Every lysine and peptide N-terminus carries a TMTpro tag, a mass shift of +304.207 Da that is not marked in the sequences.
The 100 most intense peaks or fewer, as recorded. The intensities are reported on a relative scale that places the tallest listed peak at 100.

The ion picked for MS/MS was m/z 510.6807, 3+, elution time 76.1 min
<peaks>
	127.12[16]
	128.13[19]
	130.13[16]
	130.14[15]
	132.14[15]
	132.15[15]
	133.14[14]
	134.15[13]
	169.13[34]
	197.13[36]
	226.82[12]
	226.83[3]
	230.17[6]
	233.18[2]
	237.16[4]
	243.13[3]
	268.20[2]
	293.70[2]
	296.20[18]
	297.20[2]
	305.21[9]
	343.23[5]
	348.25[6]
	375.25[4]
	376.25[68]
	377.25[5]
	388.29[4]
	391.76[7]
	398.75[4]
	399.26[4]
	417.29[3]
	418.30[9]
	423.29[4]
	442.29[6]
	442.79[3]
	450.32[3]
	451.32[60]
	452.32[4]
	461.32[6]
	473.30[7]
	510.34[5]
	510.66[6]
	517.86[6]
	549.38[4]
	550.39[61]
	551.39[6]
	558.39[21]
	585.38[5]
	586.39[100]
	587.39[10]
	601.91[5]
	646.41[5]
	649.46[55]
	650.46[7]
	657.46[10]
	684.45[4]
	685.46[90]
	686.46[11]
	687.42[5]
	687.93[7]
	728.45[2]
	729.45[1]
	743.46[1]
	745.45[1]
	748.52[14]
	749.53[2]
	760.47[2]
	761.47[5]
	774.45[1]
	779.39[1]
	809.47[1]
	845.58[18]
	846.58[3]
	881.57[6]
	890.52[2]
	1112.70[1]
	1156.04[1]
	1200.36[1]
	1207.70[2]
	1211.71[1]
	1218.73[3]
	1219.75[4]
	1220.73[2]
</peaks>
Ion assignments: y(1)+ +K (451.32), y(2)+ +V (550.39), y(3)+ +V (649.46), y(4)+ +V (748.52), y(5)+ +P (845.58), y(5)++ (423.29), b(1)+ +A (376.25), b(2)+ +P (473.30), b(3)+ +I (586.39), b(4)+ +V (685.46), b(6)+ +PV (881.57), a(1)+ (348.25), a(3)+ (558.39), a(4)+ (657.46), int VP-CO (169.13), int VP (197.13), int VPV (296.20), whole tag (305.21), tag reporter (127.12), tag reporter (128.13), tag reporter (130.13), tag reporter (130.14), tag reporter (132.14), tag reporter (132.15), tag reporter (133.14), tag reporter (134.15), int VPV M+1 (297.20), b(1)+ M+1 (377.25), y(1)+ M+1 (452.32), y(2)+ M+1 (551.39), b(3)+ M+1 (587.39), y(3)+ M+1 (650.46), b(4)+ M+1 (686.46), y(4)+ M+1 (749.53), y(5)+ M+1 (846.58)
Ranked matches:
1. APIVPVVVK, 0.80
2. APLVPVVVK, 0.20
Precursor neutral mass: 1529.020 Da

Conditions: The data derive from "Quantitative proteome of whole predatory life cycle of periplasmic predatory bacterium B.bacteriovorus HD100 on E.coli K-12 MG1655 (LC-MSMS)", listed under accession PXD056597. Organism(s): Bdellovibrio bacteriovorus HD100. Recorded for this sample: strain: HD100 and K-12 MG1655; material: cell pellet; genotype: wild type; medium: Ca/HEPES buffer. Digestion enzyme: trypsin. Measurements were performed with Orbitrap Fusion Lumos as the instrument.